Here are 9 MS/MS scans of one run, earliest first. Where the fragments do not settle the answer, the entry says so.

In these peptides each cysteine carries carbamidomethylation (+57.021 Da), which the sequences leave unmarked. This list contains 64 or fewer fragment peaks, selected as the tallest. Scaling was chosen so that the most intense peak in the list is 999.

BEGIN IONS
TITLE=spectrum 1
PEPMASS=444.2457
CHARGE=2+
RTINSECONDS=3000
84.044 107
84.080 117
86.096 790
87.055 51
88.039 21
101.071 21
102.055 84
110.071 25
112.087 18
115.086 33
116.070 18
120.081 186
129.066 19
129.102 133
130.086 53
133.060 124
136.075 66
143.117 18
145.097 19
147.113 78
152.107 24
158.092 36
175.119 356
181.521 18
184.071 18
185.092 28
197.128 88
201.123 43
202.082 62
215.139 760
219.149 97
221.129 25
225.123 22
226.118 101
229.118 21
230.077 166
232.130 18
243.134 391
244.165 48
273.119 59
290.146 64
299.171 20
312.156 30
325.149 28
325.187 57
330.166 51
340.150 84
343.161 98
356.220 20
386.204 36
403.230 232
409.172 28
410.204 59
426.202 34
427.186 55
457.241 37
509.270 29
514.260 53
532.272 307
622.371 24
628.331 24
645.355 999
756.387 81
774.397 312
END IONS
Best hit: LELEIDR (confidence 95%)
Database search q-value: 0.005
Measured neutral mass: 886.477 Da
Labelled peaks: 645.355 is y5; 86.096 is imm(L/I); 215.139 is a2; 243.134 is b2; 175.119 is y1; 774.397 is y6; 532.272 is y4; 403.230 is y3; 84.044 is imm(E-H2O); 102.055 is imm(E); 756.387 is y6-H2O; 290.146 is y2; 273.119 is y2-NH3; 514.260 is y4-H2O; 201.123 is int(ID-CO); 158.092 is y1-NH3; 386.204 is y3-NH3; 628.331 is y5-NH3; 225.123 is b2-H2O; 88.039 is imm(D); 229.118 is int(ID); 356.220 is b3; 112.087 is imm(R-NH3)

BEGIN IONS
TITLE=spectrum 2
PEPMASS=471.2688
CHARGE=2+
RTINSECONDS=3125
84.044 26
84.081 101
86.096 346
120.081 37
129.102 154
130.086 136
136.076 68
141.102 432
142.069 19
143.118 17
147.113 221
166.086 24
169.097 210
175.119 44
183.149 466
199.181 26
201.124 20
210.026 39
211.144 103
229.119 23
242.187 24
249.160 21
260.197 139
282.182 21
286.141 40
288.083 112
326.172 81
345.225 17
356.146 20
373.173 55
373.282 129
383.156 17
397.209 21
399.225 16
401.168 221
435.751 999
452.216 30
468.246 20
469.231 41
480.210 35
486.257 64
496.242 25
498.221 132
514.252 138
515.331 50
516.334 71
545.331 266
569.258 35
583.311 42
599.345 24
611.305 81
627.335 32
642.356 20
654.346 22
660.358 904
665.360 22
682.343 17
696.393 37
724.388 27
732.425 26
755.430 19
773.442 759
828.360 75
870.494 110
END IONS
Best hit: TPSGEPLLK (confidence 35%)
Measured neutral mass: 940.523 Da
Labelled peaks: 86.096 is imm(L/I); 147.113 is y1; 129.102 is y1-H2O; 260.197 is y2; 130.086 is y1-NH3; 373.282 is y3; 84.081 is imm(K-NH3); 286.141 is b3; 569.258 is b6; 84.044 is imm(E-H2O); 242.187 is y2-H2O; 654.346 is a7; 682.343 is b7

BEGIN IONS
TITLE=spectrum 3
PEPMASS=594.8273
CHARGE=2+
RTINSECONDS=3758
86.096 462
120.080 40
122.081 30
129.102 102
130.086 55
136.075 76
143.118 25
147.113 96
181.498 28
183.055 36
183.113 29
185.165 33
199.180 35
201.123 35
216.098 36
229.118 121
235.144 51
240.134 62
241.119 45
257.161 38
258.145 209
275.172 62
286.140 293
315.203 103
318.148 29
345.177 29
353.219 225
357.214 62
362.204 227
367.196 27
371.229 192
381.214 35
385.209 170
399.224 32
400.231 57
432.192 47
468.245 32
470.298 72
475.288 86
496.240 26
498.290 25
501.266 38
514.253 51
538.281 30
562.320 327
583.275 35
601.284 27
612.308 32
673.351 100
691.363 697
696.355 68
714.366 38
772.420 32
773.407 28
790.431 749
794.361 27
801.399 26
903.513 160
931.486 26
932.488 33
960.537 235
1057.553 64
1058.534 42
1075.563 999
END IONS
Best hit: unidentified
Measured neutral mass: 1187.640 Da

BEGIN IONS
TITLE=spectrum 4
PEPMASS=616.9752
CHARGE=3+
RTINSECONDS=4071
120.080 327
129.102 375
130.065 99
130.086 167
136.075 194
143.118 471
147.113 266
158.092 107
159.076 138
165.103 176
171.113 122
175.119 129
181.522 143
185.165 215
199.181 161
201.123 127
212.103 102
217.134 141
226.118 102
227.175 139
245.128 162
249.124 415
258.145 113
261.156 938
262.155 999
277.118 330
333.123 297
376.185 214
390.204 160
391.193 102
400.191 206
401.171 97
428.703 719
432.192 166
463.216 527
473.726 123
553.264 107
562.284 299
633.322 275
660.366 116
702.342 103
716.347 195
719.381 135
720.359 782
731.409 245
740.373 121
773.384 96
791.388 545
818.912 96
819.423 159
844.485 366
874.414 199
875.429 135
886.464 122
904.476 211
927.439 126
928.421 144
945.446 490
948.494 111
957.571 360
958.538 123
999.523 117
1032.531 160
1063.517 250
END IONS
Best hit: unidentified
Measured neutral mass: 1847.904 Da

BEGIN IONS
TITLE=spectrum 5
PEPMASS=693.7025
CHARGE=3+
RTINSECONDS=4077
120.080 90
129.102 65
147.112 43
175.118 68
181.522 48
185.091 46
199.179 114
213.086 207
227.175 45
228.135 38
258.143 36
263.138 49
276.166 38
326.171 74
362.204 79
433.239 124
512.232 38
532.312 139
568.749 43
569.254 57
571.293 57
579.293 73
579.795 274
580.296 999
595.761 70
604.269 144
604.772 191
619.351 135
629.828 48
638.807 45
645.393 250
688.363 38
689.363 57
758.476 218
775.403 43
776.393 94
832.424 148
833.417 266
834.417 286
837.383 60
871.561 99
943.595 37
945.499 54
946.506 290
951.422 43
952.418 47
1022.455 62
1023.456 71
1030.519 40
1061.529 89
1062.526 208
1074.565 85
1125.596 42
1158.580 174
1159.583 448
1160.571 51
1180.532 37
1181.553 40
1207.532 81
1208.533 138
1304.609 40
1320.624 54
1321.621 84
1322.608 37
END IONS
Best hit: none found
Measured neutral mass: 2078.086 Da
Some peaks fit a peptide that may have been co-isolated: STFSREENANALILVASQK, 3+, precursor 693.37. Ions: 147.112 is y1; 362.204 is y3; 433.239 is y4; 532.312 is y5; 645.393 is y6; 758.476 is y7; 871.561 is y8; 951.422 is b8; 1022.455 is b9; 1207.532 is b11; 1320.624 is b12

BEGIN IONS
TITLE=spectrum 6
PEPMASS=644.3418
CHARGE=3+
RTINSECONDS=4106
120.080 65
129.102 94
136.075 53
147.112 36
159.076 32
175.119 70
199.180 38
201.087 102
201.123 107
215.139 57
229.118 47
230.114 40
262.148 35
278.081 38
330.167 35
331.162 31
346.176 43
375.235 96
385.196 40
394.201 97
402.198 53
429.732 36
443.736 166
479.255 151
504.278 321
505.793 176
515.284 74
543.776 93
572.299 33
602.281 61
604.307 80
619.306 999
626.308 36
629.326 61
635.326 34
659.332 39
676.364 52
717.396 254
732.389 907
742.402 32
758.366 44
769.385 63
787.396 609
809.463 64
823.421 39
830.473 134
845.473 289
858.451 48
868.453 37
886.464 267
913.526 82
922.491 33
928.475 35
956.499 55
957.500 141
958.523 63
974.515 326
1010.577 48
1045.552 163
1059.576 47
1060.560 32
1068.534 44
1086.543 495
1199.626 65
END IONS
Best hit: no peptide assigned
Measured neutral mass: 1930.004 Da

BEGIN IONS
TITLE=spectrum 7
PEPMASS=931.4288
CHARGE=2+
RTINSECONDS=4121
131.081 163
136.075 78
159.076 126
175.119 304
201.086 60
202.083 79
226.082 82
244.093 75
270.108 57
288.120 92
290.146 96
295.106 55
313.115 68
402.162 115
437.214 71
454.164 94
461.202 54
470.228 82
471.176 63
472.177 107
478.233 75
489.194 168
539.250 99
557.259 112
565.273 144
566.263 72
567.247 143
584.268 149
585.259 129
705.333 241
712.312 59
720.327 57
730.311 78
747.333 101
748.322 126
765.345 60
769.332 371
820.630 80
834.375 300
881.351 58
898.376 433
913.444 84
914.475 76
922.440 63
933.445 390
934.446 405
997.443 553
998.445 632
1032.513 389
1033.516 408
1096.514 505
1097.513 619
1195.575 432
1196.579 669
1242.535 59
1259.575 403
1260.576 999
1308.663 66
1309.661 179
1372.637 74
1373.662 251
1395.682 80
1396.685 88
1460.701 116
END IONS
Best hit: not identified
Measured neutral mass: 1860.843 Da
Some peaks fit a peptide that may have been co-isolated: SAENSLYVVEGM(ox)QFDR, 2+, precursor 930.92. Ions: 159.076 is b2; 175.119 is y1; 288.120 is b3; 290.146 is y2; 402.162 is b4; 437.214 is y3; 489.194 is b5; 565.273 is y4; 712.312 is y5; 765.345 is b7; 769.332 is y6; 898.376 is y7; 997.443 is y8; 1096.514 is y9; 1259.575 is y10

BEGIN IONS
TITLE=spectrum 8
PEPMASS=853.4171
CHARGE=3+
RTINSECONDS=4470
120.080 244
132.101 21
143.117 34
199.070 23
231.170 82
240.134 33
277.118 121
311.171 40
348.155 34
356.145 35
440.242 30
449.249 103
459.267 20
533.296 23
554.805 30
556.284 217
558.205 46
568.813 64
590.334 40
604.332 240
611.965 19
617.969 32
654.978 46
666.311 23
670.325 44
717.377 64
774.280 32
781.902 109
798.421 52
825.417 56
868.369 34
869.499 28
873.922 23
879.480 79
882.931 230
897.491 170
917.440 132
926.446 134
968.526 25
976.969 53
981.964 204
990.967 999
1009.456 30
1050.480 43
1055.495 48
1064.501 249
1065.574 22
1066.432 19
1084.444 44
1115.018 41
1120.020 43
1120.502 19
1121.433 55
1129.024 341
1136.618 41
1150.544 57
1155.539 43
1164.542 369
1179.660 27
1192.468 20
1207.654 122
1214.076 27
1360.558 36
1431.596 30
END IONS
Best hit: no confident match
Measured neutral mass: 2557.229 Da

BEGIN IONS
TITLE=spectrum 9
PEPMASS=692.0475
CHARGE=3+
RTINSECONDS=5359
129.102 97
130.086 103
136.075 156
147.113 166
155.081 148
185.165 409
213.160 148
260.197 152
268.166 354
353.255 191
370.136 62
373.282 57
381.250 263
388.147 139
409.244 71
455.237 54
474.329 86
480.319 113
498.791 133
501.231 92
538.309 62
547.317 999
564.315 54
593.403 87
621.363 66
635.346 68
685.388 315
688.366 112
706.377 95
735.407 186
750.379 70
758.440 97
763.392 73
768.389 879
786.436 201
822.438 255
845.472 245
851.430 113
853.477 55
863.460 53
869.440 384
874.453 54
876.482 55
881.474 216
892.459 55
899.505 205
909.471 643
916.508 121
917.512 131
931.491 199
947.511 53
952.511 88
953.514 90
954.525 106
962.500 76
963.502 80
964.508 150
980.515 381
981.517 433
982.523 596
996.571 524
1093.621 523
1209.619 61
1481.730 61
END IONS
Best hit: no confident match
Measured neutral mass: 2073.121 Da
Some peaks fit a peptide that may have been co-isolated: VLPGLIGGSADLASSNM(ox)TLLK, 3+, precursor 691.71. Ions: 147.113 is y1; 213.160 is b2; 260.197 is y2; 373.282 is y3; 474.329 is y4; 480.319 is b5; 593.403 is b6; 621.363 is y5; 735.407 is y6; 822.438 is y7; 909.471 is y8; 1093.621 is b12

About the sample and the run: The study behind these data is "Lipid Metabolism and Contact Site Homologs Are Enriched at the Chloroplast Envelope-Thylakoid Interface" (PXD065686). The sample was prepared from Lathyrus oleraceus. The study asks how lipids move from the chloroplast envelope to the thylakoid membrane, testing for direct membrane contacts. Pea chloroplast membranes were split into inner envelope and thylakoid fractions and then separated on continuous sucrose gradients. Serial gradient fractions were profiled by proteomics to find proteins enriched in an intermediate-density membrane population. Sample details: material: chloroplast membrane fraction; extract: sucrose gradient membrane fraction, in-gel tryptic digest. Peptides were generated by digestion with trypsin. Acquisition was done on Orbitrap Eclipse.